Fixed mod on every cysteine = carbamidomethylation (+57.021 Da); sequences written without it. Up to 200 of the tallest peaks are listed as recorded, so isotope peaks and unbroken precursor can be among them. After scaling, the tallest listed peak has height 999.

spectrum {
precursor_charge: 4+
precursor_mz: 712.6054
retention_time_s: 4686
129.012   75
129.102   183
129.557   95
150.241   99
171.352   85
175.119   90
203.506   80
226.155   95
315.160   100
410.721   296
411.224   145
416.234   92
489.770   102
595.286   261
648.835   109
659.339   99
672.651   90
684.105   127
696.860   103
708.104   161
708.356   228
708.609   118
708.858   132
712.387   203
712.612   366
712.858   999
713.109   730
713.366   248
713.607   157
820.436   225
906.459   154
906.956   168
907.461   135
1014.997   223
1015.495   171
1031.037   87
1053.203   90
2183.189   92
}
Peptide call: DTFGRYTVRLPFKDDSEPKFEGSR, 60%
Measured neutral mass: 2846.392 Da
Matched peaks:
y_1	175.119
int(PK)	226.155
y_7^2+	410.721
y_7^2+ isotope	411.224
y_5	595.286
precursor-H2O^4+	708.104
precursor-NH3^4+	708.356
precursor-NH3^4+ isotope	708.609
precursor-NH3^4+ 2nd isotope	708.858
precursor^4+	712.612
precursor^4+ isotope	712.858
precursor^4+ 2nd isotope	713.109
precursor^4+ 3rd isotope	713.366
y_7	820.436
b_15^2+	906.459
b_15^2+ isotope	906.956
b_15^2+ 2nd isotope	907.461

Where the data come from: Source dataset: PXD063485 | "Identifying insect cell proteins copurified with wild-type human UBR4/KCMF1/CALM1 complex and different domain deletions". Sample organism: Trichoplusia ni. Proteins were digested with Asp-N. MS instrument: Orbitrap Exploris 480 | fragmentation: HCD.